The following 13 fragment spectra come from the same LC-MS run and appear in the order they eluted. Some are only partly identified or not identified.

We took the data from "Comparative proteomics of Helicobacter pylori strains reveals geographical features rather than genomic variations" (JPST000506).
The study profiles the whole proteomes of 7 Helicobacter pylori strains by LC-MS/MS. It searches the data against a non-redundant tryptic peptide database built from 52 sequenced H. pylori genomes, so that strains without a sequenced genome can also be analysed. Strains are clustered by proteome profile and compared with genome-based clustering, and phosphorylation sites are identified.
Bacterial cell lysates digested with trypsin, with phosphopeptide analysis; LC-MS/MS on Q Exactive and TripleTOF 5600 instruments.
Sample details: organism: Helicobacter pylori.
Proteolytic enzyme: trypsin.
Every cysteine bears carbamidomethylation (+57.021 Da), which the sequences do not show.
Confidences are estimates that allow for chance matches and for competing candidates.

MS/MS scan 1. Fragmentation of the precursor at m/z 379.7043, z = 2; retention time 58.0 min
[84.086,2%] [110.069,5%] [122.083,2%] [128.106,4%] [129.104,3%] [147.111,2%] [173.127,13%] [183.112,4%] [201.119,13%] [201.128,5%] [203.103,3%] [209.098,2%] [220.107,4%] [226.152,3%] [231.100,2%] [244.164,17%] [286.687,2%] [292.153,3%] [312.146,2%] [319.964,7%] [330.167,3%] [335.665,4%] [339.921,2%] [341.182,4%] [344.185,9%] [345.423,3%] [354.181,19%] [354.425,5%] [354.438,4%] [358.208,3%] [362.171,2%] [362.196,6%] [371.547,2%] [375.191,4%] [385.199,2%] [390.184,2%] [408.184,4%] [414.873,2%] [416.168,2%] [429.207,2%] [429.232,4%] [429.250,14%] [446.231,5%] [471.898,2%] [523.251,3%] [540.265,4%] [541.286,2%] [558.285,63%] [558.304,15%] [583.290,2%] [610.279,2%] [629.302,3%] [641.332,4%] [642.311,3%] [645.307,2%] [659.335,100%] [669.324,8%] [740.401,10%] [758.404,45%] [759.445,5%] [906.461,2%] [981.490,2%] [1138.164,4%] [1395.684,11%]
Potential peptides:
- VTEANPK (99%)
PTMs: none
Molecular formula: C32H55N9O12
Mass error: -3.9 ppm
Matched intensity: 55%
Stretches of unproven order: none
Identified fragments:
  659.335 y6
  558.285 y5
  758.404 prec
  244.164 y2
  429.250 y4
  173.127 a2
  183.112 b2-H2O
  641.332 y6-H2O
  341.182 y3-NH3
  330.167 b3
  642.311 y6-NH3
  358.208 y3
  147.111 y1

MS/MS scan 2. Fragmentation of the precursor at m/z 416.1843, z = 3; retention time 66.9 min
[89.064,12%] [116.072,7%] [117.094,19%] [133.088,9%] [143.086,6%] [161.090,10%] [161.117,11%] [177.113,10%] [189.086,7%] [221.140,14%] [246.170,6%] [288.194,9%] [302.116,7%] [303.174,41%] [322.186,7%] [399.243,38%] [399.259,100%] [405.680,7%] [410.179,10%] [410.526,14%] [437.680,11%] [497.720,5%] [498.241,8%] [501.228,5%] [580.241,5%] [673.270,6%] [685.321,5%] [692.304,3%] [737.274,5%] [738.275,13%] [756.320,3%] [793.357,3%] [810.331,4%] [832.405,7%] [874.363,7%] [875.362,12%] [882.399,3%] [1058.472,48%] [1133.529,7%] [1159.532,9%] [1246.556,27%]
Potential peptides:
- STALHGDM(ox)DQR (90%)
PTMs: oxidation on M8
Molecular formula: C48H79N17O20S
Mass error: -7.8 ppm
Matched intensity: 35%
From protein: DEAD-box ATP-dependent RNA helicase RhpA (rhpA, O25029)
Stretches of unproven order: A3-L4, G6-D9, Q10-R11
Identified fragments:
  1058.472 y9
  303.174 y2
  1246.556 prec
  437.680 y7++
  161.090 a2
  410.179 prec-H2O+++
  1159.532 y10
  874.363 y7
  189.086 b2
  322.186 int(ALH)
  405.680 y7-CH4SO++
  737.274 y6

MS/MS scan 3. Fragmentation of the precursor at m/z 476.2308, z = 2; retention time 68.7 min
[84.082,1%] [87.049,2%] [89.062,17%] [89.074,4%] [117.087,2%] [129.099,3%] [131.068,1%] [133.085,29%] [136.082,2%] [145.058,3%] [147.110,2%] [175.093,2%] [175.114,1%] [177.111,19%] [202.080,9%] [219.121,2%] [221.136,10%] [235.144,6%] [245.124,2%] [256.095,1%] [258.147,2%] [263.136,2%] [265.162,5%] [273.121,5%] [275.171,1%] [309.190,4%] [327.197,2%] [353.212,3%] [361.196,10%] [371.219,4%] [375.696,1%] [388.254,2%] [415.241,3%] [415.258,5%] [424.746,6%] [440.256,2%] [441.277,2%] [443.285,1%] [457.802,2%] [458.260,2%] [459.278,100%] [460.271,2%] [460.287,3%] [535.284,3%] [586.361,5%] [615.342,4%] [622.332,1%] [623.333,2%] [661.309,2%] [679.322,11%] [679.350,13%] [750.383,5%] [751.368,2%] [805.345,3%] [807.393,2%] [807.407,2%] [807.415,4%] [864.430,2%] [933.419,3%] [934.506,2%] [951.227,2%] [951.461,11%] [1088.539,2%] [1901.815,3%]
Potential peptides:
- SGGAGSM(ox)LQK (90%)
PTMs: oxidation on M7
Molecular formula: C37H66N12O15S
Mass error: -2.2 ppm
Matched intensity: 18%
From protein: Hop family outer membrane protein HopG (hopG, A0AAE7AN09)
Stretches of unproven order: none
Identified fragments:
  679.350 y6
  951.461 prec
  202.080 b3
  273.121 b4
  750.383 y7
  805.345 b9
  145.058 b2
  535.284 y4
  807.407 y8
  388.254 y3
  864.430 y9
  245.124 a4
  258.147 y2-NH3
  275.171 y2
  622.332 y5
  375.696 y7++
  84.082 imm. K-NH3

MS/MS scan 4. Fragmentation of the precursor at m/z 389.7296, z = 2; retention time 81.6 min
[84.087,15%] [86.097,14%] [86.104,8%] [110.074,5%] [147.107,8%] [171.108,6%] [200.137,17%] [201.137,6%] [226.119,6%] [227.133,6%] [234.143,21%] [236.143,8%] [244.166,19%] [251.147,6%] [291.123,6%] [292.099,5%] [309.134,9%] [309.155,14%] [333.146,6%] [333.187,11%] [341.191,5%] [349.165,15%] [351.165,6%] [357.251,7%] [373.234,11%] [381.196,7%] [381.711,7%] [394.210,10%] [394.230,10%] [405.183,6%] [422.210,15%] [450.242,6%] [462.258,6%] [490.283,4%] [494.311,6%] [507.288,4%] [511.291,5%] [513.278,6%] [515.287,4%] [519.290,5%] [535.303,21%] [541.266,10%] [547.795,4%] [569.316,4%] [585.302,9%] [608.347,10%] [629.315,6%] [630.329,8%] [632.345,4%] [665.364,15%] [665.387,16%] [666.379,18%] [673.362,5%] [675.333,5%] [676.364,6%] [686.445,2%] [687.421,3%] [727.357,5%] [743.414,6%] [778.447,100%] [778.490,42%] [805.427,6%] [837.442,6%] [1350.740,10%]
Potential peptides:
- IGNHLPK (99%)
PTMs: none
Molecular formula: C35H59N11O9
Mass error: -6.5 ppm
Matched intensity: 36%
Stretches of unproven order: none
Identified fragments:
  778.447 prec
  535.303 b5
  244.166 y2
  665.364 y6
  422.210 b4
  86.097 imm. L/I
  333.187 y6++
  608.347 y5
  357.251 y3
  171.108 b2
  405.183 b4-NH3
  494.311 y4
  110.074 imm. H
  632.345 b6

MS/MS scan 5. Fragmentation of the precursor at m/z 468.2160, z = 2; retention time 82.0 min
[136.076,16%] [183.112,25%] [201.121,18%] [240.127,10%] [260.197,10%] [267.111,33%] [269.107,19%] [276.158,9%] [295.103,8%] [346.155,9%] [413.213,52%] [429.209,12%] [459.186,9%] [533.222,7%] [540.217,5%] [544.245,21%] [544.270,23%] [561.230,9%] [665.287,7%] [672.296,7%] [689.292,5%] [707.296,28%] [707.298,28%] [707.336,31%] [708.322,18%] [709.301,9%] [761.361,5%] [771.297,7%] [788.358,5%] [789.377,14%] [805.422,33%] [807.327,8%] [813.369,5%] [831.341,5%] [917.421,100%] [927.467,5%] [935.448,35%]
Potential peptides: no confident match

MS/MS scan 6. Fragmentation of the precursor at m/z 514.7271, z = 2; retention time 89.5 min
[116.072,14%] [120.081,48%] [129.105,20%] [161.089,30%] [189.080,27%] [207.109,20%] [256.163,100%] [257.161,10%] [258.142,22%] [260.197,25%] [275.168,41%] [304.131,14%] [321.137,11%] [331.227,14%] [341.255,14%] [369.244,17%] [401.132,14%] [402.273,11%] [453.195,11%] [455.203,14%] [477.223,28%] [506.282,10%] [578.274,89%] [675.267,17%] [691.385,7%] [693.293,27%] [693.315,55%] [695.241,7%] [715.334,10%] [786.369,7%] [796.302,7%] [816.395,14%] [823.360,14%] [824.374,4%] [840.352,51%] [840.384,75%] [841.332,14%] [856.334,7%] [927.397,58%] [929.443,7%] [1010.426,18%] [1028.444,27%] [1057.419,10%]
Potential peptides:
- TSFDTSDQK (99%)
PTMs: none
Molecular formula: C42H65N11O19
Mass error: -6.0 ppm
Matched intensity: 49%
Stretches of unproven order: S6-D7, Q8-K9
Identified fragments:
  578.274 y5
  840.384 y7
  927.397 y8
  693.315 y6
  120.081 imm. F
  275.168 y2
  161.089 a2
  477.223 y4
  1028.444 prec
  258.142 y2-NH3
  455.203 y8-H2O++
  823.360 y7-NH3
  257.161 y2-H2O

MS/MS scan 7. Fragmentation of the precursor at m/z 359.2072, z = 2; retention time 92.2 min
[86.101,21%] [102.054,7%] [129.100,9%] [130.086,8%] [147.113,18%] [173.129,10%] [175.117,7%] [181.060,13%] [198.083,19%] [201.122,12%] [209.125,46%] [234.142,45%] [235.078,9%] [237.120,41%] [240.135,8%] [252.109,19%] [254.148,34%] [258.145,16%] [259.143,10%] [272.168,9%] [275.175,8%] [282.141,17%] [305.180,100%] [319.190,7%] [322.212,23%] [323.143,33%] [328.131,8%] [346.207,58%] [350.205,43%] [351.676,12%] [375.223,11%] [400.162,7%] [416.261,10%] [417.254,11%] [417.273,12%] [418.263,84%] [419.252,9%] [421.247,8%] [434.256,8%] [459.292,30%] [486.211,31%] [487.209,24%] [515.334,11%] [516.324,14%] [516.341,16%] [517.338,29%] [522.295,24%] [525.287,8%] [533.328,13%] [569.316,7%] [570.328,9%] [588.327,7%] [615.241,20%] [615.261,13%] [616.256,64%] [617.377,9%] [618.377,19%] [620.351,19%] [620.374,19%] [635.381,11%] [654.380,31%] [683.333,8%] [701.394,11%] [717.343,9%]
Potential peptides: unidentified

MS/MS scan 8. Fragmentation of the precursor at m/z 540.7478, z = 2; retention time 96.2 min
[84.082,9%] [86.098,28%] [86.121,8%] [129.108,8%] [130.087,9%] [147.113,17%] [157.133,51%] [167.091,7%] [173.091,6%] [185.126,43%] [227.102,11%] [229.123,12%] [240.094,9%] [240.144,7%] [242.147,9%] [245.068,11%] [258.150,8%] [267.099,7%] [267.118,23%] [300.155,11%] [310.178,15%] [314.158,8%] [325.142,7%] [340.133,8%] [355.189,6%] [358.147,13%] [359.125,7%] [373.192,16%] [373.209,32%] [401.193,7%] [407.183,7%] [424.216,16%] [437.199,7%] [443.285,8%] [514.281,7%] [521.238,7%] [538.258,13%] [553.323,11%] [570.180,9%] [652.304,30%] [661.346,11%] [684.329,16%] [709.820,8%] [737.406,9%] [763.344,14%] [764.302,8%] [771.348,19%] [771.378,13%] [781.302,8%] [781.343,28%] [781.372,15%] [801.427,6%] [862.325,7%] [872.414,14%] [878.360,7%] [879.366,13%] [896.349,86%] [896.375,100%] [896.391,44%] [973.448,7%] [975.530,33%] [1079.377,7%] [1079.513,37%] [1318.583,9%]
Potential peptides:
- ALDENNNYK (99%)
PTMs: none
Molecular formula: C45H69N13O18
Mass error: -6.8 ppm
Matched intensity: 37%
Stretches of unproven order: A1-L2
Identified fragments:
  896.375 y7
  157.133 a2
  185.126 b2
  652.304 y5
  86.098 imm. L/I
  781.343 y6
  147.113 y1
  424.216 y3
  310.178 y2
  763.344 y6-H2O
  538.258 y4
  300.155 b3
  130.087 y1-NH3
  878.360 y7-H2O
  521.238 y4-NH3

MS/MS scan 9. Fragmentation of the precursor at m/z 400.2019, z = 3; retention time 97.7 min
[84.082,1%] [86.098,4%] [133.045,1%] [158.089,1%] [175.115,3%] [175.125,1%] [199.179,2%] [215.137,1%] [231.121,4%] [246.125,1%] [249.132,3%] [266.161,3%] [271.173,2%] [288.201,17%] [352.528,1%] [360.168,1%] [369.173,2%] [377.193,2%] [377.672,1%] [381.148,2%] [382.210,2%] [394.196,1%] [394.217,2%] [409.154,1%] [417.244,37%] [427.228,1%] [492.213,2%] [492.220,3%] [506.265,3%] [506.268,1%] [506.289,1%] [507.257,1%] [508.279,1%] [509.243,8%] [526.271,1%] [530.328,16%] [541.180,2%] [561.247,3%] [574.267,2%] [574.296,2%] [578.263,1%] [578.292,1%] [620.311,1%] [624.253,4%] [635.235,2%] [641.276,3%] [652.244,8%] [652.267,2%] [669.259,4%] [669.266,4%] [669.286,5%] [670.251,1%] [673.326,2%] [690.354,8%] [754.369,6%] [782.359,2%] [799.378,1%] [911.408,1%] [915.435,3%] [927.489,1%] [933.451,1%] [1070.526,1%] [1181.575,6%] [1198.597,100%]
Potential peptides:
- KHQDCIELR (99%)
PTMs: only the fixed ones
Molecular formula: C49H83N17O16S
Mass error: -7.1 ppm
Matched intensity: 76%
From protein: Homoserine dehydrogenase (hom, Q9ZL20)
Stretches of unproven order: L8-R9
Identified fragments:
  1198.597 prec
  417.244 y3
  288.201 y2
  530.328 y4
  652.244 b5-NH3
  690.354 y5
  509.243 b4
  669.286 b5
  86.098 imm. L/I
  492.220 b4-NH3
  249.132 b2-NH3
  641.276 a5
  915.435 y7-H2O
  266.161 b2
  782.359 b6
  394.217 b3
  541.180 int(HQDC)
  673.326 y5-NH3
  377.193 b3-NH3
  271.173 y2-NH3
  381.148 int(HQD)
  246.125 b4-H2O++
  1070.526 y8
  394.196 prec-H2O+++
  84.082 imm. K-NH3
  911.408 b7
  933.451 y7
  158.089 y1-NH3

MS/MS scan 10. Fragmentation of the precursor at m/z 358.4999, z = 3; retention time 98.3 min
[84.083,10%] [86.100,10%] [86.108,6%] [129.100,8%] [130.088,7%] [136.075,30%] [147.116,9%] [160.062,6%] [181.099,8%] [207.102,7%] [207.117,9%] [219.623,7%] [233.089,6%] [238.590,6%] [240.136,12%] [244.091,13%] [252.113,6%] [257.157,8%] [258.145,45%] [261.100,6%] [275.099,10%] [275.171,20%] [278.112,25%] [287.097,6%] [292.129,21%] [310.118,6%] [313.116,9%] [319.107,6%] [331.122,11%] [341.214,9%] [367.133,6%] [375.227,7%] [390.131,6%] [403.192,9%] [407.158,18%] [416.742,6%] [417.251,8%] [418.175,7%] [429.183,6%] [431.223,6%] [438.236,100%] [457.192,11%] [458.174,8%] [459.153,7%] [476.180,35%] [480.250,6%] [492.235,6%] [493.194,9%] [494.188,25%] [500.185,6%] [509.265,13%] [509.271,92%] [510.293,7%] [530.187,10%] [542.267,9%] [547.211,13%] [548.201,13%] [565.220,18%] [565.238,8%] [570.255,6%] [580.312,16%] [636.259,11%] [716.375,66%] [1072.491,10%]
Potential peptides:
- YNESAAYQK (99%)
PTMs: none
Molecular formula: C47H68N12O17
Mass error: -4.3 ppm
Matched intensity: 56%
From protein: 36 kDa antigen (HP_1488, P94851)
Stretches of unproven order: Y1-N2, Q8-K9
Identified fragments:
  438.236 y3
  509.271 y4
  258.145 y2-NH3
  476.180 b4-H2O
  136.075 imm. Y
  278.112 b2
  494.188 b4
  292.129 int(YQ)
  275.171 y2
  407.158 b3
  565.220 b5
  580.312 y5
  244.091 int(NE)
  547.211 b5-H2O
  548.201 b5-NH3
  636.259 b6
  130.088 y1-NH3
  219.623 y3++
  390.131 b3-NH3

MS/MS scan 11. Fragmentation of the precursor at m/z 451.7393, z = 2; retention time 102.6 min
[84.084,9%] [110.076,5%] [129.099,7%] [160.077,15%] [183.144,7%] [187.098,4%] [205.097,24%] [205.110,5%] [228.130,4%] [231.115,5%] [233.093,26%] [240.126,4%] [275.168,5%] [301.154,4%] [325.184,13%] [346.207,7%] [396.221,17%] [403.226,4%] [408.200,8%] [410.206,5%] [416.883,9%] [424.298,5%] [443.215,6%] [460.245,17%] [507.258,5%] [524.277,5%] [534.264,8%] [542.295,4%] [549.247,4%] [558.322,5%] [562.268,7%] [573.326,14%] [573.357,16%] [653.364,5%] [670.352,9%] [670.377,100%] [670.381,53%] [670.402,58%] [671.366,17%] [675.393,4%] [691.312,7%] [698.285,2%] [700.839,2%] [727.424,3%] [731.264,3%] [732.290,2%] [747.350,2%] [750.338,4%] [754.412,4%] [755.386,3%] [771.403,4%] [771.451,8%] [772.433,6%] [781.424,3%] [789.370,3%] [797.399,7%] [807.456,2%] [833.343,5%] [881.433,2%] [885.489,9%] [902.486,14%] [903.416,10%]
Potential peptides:
- MTPLNAQK (99%)
PTMs: none
Molecular formula: C38H67N11O12S
Mass error: -5.6 ppm
Matched intensity: 30%
From protein: tRNA pseudouridine synthase D (truD, P55985)
Stretches of unproven order: M1-T2, Q7-K8
Identified fragments:
  670.381 y6
  233.093 b2
  205.097 a2
  460.245 y4
  396.221 int(PLNA)
  573.326 y5
  325.184 int(PLN)
  346.207 y3
  129.099 y1-H2O
  275.168 y2
  524.277 int(PLNAQ)
  653.364 y6-NH3

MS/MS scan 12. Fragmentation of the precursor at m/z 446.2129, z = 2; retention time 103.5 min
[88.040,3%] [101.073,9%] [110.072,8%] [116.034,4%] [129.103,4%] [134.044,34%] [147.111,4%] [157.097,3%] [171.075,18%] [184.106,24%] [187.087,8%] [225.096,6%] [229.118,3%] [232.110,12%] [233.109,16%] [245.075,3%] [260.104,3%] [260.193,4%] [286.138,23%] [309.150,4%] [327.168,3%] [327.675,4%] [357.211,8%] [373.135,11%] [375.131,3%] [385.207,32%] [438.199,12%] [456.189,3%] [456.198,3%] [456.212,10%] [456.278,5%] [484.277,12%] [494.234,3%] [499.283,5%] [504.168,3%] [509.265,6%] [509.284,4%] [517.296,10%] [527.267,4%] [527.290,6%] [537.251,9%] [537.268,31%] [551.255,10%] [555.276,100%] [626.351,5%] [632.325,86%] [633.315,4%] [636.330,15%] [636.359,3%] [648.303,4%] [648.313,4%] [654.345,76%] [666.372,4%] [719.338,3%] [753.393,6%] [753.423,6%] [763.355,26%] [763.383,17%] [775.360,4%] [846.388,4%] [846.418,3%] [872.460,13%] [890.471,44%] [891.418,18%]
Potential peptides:
- QMDIEQK (75%)
Identified fragments:
  632.325 y5
  763.355 y6
  891.418 prec
  232.110 a2
  517.296 y4
  499.283 y4-H2O
  147.111 y1
  375.131 b3
  260.104 b2
  88.040 imm. D

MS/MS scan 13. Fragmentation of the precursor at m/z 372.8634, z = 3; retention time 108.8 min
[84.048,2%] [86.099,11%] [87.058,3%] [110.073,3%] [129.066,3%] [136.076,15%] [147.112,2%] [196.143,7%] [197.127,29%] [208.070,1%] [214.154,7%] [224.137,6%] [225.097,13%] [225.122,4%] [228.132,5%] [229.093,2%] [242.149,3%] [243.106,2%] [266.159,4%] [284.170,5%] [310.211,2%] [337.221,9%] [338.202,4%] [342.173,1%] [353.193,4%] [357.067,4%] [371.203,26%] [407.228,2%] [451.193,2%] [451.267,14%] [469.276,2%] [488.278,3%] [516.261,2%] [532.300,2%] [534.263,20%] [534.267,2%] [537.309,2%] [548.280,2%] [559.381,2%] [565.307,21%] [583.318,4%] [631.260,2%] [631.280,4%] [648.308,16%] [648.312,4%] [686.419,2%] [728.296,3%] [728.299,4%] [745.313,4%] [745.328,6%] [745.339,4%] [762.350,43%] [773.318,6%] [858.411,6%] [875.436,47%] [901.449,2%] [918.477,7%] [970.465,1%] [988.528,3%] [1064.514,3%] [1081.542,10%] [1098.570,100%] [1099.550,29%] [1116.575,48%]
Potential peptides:
- QILNNYSHK (99%)
PTMs: none
Molecular formula: C49H77N15O15
Mass error: -3.6 ppm
Matched intensity: 52%
Stretches of unproven order: none
Identified fragments:
  1116.575 prec
  875.436 y7
  762.350 y6
  371.203 y3
  565.307 b5-H2O
  136.076 imm. Y
  451.267 b4-H2O
  225.097 int(SH)
  337.221 b3-H2O
  214.154 a2
  224.137 b2-H2O
  745.328 y6-NH3
  858.411 y7-NH3
  284.170 y2
  228.132 int(LN)
  631.280 y5-NH3
  648.312 y5
  225.122 b2-NH3
  338.202 b3-NH3
  583.318 b5
  353.193 y3-H2O
  266.159 y2-H2O
  242.149 b2
  988.528 y8
  110.073 imm. H
  469.276 b4
  534.267 y4
  147.112 y1
  229.093 int(NN)
  516.261 y4-H2O
  970.465 b8